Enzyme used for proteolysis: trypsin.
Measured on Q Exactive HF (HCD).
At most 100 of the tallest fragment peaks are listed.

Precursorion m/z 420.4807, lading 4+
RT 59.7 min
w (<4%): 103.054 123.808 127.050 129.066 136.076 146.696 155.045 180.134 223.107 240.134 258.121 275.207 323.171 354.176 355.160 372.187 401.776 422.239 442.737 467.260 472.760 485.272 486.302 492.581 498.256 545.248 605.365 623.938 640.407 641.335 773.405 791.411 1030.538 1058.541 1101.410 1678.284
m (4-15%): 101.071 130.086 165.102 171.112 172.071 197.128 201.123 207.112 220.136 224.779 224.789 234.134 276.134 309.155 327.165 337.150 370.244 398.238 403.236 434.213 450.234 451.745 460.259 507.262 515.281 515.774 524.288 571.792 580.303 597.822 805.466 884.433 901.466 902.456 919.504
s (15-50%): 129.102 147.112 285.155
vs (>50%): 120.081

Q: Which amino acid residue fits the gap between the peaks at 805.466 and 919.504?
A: The difference is 114.038, which corresponds to asparagine (N), residue mass 114.043.

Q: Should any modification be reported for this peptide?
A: No.

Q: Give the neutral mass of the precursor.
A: With 1.00728 as the proton mass, (m/z − 1.00728) × 4 = 1677.894 Da.

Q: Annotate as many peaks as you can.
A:
- 147.11: y1+
- 275.21: y2+
- 486.30: y4+
- 805.47: y6+
- 403.24: y6++
- 919.50: y7+
- 460.26: y7++
- 524.29: y8++
- 597.82: y9++
- 641.34: y10++
- 171.11: b2+
- 285.16: b3+
- 398.24: b4+
- 485.27: b5+
- 129.10: y1-H2O+
- 130.09: y1-NH3+
- 451.75: y7-NH3++
- 1030.54: y8-NH3+
- 515.77: y8-NH3++
- 467.26: b5-H2O+
- 370.24: a4+
- 172.07: internal GN
- 201.12: internal LS
- 276.13: internal FQ
- 372.19: internal GNLS
- 434.21: internal NYR
- 101.07: imm. Q
- 120.08: imm. F
- 136.08: imm. Y

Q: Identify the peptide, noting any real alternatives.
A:
- IGNLSFQNYRPNKK: confident

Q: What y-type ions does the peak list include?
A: y1, y2, y4, y6, y7, y8, y9 and y10.

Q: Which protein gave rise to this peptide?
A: Cytochrome f (petA, P56771, Arabidopsis thaliana), residues 132 to 145 (not unique: other genes encoding it, 1).